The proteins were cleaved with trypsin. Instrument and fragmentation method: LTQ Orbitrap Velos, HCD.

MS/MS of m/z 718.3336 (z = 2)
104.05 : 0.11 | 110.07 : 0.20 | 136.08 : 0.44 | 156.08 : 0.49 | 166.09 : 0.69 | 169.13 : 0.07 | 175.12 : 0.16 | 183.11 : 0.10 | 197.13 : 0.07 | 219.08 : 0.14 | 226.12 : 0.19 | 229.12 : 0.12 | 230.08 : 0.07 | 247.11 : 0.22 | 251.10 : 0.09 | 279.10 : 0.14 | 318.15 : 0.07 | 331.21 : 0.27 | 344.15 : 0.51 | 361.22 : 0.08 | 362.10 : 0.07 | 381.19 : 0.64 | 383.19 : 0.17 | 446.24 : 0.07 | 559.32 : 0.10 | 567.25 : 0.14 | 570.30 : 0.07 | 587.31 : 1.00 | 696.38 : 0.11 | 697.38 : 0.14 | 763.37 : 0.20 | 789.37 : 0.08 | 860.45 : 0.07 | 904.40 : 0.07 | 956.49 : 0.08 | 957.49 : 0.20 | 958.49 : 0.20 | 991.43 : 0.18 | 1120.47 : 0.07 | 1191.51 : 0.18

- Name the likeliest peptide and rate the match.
  YDNSPYHLDVGR (99%)

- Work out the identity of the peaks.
  y1 175.12
y3 331.21
y4 446.24
y5 559.32
y6 696.38
y8 956.49
b2 279.10
a2 251.10
Imm-H 110.07
Imm-Y 136.08
Probably mixed in: IDDMQAPVGEPQH, charge 2, m/z 718.83; its peaks: y1 156.08, b2 229.12, b3 344.15, y3 381.19, y5 567.25, y7 763.37